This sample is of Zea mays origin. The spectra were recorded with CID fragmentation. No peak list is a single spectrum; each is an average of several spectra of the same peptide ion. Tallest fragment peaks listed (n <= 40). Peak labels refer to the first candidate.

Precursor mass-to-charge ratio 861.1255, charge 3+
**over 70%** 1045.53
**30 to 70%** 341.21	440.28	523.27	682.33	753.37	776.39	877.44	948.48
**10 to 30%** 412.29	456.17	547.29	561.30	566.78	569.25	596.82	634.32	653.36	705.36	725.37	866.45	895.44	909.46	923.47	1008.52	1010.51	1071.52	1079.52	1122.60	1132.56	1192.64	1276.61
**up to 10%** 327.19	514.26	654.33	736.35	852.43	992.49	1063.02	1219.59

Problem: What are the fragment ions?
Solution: 547.29 -> y4, 634.32 -> y5 +S, 705.36 -> y6 +A, 776.39 -> y7 +A, 877.44 -> y8 +T, 948.48 -> y9 +A, 1045.53 -> y10 +P, 523.27 -> y10 2+, 1132.56 -> y11 +S, 566.78 -> y11 2+, 1219.59 -> y12 +S, 1276.61 -> y13 +G, 1071.52 -> y21 2+, 341.21 -> b4, 440.28 -> b5 +V, 895.44 -> b9, 1008.52 -> b10 +L, 1192.64 -> b12 +LA, 514.26 -> y10-H2O 2+, 1063.02 -> y21-NH3 2+, 412.29 -> a5, 456.17 -> int. PNDE, 569.25 -> int. PNDEL, 682.33 -> int. PNDELL

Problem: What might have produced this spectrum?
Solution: AIVGVPNDELLALGSSPATAASWVSR
Certainty: high

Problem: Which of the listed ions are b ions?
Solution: b4, b5, b9, b10 and b12.

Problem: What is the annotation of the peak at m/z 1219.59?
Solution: The peak at m/z 1219.59 is y12: the last 12 residues (SSPATAASWVSR), charge 1+.

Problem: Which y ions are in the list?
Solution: y4, y5, y6, y7, y8, y9, y10, y11, y12, y13 and y21.